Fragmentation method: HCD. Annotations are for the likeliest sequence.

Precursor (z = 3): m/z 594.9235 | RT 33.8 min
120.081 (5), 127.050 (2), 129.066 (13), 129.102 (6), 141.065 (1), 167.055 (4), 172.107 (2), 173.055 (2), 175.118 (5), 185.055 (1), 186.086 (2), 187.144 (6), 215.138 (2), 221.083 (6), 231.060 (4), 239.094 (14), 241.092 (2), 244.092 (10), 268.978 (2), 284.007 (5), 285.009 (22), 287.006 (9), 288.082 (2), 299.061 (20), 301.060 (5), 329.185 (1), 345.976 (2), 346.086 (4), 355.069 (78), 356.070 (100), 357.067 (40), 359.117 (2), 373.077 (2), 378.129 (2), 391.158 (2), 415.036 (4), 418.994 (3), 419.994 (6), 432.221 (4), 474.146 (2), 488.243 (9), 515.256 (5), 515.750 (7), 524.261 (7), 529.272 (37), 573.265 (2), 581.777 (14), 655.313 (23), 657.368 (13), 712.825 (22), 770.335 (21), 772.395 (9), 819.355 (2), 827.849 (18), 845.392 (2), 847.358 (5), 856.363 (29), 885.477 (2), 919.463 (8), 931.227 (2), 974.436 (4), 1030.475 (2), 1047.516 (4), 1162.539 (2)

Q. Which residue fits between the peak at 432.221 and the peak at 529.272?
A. It works out to 97.051, which fits proline (P) (residue mass 97.053).

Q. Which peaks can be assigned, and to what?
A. 175.118 [y1], 432.221 [y4], 529.272 [y5], 657.368 [y6], 329.185 [y6++], 772.395 [y7], 919.463 [y8], 1047.516 [y9], 524.261 [y9++], 1162.539 [y10], 581.777 [y10++], 655.313 [y11++], 712.825 [y12++], 770.335 [y13++], 827.849 [y14++], 856.363 [y15++], 129.066 [b2], 244.092 [b3], 359.117 [b4], 474.146 [b5], 515.256 [y9-H2O++], 515.750 [y9-NH3++], 573.265 [y10-NH3++], 847.358 [y15-H2O++], 173.055 [int. GD], 231.060 [int. DD], 288.082 [int. GDD], 346.086 [int. DDD], 378.129 [int. DDF], 391.158 [int. FDQ], 120.081 [imm. F]

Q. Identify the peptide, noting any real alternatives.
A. AGDDDFDQFDKPGAER - firm, 99%

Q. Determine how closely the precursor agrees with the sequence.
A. Calculated m/z: 594.9237; error: -0.3 ppm.

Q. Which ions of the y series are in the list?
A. y1, y4, y5, y6, y7, y8, y9, y10, y11, y12, y13, y14 and y15.

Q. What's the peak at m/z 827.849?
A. For m/z 827.849, the assignment is y14++: the last 14 residues (DDDFDQFDKPGAER), charge 2+.

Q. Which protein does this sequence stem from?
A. RNA-binding protein 33 (RBM33, Q96EV2), residues 13 to 28.